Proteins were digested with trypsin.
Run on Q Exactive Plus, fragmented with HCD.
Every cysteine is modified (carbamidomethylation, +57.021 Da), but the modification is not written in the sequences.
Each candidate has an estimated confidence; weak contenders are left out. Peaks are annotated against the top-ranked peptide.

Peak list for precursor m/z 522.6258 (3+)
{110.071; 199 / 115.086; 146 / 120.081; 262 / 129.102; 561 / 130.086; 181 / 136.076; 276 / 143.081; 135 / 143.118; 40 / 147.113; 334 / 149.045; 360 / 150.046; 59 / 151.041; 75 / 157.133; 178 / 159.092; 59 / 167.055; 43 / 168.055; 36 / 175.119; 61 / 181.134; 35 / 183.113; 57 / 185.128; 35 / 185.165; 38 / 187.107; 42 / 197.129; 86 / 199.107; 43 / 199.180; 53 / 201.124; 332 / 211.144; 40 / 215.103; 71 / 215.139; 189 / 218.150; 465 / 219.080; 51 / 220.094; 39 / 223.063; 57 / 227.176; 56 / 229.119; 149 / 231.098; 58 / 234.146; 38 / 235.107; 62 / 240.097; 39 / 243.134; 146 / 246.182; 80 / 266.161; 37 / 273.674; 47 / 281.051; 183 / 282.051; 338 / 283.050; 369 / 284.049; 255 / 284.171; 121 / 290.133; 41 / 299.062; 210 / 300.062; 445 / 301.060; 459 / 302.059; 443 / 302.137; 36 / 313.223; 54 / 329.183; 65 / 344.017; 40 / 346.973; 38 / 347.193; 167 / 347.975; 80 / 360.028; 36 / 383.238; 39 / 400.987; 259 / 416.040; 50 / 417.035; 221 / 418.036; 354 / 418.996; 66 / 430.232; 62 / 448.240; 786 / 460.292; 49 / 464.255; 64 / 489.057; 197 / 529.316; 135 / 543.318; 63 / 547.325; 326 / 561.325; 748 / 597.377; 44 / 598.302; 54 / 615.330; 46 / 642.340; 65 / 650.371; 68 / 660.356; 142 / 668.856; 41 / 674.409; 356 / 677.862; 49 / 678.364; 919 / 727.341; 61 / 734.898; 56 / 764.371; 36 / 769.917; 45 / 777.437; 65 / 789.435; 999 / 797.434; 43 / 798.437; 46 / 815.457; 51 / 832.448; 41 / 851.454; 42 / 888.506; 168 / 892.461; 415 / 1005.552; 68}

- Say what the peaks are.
  - y1 +K, 147.113
- y2 +A, 218.150
- y3 +E, 347.193
- y4 +T, 448.240
- y5 +L, 561.325
- y6 +L, 674.409
- y7 +D, 789.435
- y8 +V, 888.506
- b3 +KLA, 313.223
- b4 +F, 460.292
- b5 +S, 547.325
- b6 +M, 678.364
- b7 +V, 777.437
- b8 +D, 892.461
- b9 +L, 1005.552
- y1-H2O, 129.102
- y1-NH3, 130.086
- y2-NH3, 201.124
- y3-H2O, 329.183
- y4-H2O, 430.232
- y5-H2O, 543.318
- b5-H2O, 529.316
- b6-H2O, 660.356
- a6, 650.371
- int(LA-CO), 157.133
- int(LA), 185.128
- int(VD-CO), 187.107
- int(LT-H2O), 197.129
- int(LL-CO), 199.180
- int(VD), 215.103
- int(LT), 215.139
- int(SM), 219.080
- int(LL), 227.176
- int(DL), 229.119
- int(TE), 231.098
- int(FS), 235.107
- int(TEA), 302.137
- Imm-F, 120.081

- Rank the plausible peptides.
  KLAFSMVDLLTEAK
Match confidence: high